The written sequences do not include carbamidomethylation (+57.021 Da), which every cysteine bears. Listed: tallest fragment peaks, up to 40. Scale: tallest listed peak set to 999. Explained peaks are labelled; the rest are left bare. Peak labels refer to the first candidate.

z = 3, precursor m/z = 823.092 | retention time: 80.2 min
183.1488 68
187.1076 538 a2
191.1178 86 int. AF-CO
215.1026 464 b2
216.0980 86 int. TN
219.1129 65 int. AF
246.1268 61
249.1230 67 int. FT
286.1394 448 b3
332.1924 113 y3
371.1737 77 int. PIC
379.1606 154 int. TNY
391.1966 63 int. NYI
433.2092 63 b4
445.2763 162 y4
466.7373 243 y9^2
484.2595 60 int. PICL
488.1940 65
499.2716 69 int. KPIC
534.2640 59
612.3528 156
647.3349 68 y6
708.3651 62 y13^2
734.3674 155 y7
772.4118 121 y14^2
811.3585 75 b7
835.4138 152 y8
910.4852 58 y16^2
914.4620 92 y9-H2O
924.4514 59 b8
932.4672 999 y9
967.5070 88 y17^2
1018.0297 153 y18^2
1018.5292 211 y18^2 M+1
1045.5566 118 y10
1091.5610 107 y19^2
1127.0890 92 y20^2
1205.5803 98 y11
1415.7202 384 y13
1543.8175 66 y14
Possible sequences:
* DVAFTNYIKPICLPTSSDIGQK 99%
Elemental formula: C110H175N27O35S
Explained intensity: 94%
Backbone bonds with an ion: 16 of 21
Protein match: CLIP domain-containing serine protease (100114471, A0A7M6UD36)
Protein positions: 246-267

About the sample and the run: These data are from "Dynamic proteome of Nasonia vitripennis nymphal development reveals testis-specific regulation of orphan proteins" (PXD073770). The specimen is from Nasonia vitripennis. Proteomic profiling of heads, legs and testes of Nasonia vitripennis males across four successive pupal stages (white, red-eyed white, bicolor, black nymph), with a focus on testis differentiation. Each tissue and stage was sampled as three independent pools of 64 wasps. Protein digestion was performed with trypsin. Instrument of acquisition: Q Exactive HF.